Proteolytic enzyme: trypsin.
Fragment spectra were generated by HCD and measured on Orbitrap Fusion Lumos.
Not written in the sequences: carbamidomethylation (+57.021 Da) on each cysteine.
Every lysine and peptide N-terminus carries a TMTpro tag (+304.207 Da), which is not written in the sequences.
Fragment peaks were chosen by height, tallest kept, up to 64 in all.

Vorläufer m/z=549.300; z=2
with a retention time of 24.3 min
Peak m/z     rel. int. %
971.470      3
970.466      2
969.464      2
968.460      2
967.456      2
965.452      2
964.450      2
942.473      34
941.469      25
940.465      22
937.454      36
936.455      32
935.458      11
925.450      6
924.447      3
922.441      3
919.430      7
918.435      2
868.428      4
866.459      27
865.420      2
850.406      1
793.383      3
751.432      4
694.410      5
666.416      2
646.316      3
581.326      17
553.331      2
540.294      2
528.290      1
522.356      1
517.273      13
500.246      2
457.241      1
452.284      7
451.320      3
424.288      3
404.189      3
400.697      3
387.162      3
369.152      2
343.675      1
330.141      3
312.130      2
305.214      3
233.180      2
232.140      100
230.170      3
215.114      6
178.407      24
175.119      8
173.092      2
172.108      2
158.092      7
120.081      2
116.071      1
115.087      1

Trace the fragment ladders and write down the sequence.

The precursor at m/z 549.300 with charge 2+ has a neutral mass of 1096.585 Da.

y-ion ladder, read starting at the C-terminus, from H2O plus a proton (19.018):
y1 175.119: +156.101 = R
y2 232.140: +57.021 = G
y4 404.189: +172.049 = a gap, perhaps D + G
y5 517.273: +113.084 = L/I
y6 646.316: +129.043 = E
Between the last y ion and the whole peptide (MH+): 451.28 = F with the terminal +304.21

The b series goes from the N-terminus, and its starting value is a proton (1.007):
b1 452.284: +451.277 = F with the terminal +304.21
b2 581.326: +129.042 = E
b3 694.410: +113.084 = L/I
b4 751.432: +57.022 = G
b5 866.459: +115.027 = D
Interval from the last b ion to the full peptide (MH+ less H2O): 213.12 = a gap, perhaps G + R, or N + V

Spectrum assigned to FELGDGR (calc. 1096.584 Da). Caveat: nothing in these steps tells L from I.

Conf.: 99%
Fragment ions: 232.140 is y2+, 866.459 is b5+, 581.326 is b2+, 517.273 is y5+, 175.119 is y1+, 452.284 is b1+, 158.092 is y1-NH3+, 215.114 is y2-NH3+, 694.410 is b3+, 751.432 is b4+, 330.141 is y3-NH3+, 387.162 is y4-NH3+, 305.214 is tag ion, 646.316 is y6+, 424.288 is a1+, 404.189 is y4+, 553.331 is a2+, 540.294 is parent-H2O++, 500.246 is y5-NH3+, 120.081 is immonium F, 666.416 is a3+